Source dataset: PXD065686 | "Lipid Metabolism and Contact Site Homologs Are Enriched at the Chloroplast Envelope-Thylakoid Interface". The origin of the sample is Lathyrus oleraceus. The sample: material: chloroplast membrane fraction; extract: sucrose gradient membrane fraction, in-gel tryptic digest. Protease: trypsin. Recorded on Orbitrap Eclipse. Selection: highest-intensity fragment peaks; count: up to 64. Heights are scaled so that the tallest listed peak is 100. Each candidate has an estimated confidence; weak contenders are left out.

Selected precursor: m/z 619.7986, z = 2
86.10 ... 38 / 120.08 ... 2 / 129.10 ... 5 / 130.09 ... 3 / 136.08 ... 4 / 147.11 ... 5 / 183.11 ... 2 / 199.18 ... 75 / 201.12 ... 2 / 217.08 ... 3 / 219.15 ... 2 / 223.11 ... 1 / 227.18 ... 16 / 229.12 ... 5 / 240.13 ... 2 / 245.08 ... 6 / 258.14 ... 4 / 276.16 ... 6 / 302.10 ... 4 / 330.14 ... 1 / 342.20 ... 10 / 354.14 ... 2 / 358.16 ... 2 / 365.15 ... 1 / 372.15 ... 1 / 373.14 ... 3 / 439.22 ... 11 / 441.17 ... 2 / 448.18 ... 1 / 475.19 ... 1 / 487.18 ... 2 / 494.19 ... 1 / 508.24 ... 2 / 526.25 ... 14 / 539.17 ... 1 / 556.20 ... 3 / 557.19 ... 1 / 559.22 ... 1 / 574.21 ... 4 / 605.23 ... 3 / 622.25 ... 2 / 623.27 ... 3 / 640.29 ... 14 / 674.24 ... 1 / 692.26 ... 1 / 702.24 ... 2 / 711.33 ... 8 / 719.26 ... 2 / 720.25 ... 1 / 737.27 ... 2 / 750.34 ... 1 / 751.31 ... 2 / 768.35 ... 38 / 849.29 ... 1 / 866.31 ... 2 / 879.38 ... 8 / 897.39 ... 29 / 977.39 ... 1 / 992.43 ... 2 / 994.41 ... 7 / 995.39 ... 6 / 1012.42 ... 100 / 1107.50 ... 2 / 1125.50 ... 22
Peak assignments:
86.10,imm(L/I)
129.10,y1-H2O
130.09,y1-NH3
136.08,imm(Y)
147.11,y1
199.18,a2
201.12,internal LD-CO
217.08,internal DE-CO
227.18,b2
229.12,internal LD
245.08,internal DE
258.14,y2-H2O
276.16,y2
302.10,internal DEG
330.14,internal GANS
342.20,b3
358.16,internal LDE
365.15,internal NSY
372.15,internal EGAN
373.14,internal DEGA
439.22,y3
494.19,internal NSYE
508.24,y4-H2O
526.25,y4
623.27,y5-NH3
640.29,y5
711.33,y6
750.34,y7-H2O
768.35,y7
879.38,y8-H2O
897.39,y8
994.41,y9-H2O
995.39,y9-NH3
1012.42,y9
1107.50,y10-H2O
1125.50,y10
Potential peptides:
1. ILDEGANSYEK: 99%
Mods: none; Monoisotopic mass: 1237.5826 Da; Intensity explained: 90%; Bonds covered: 10 of 10; Protein match: ATP-dependent Clp protease proteolytic subunit (KIW84_065795, A0A9D5AAQ2); Location: 331-341; Protein's organism: Pisum sativum; Order not shown by the fragments: none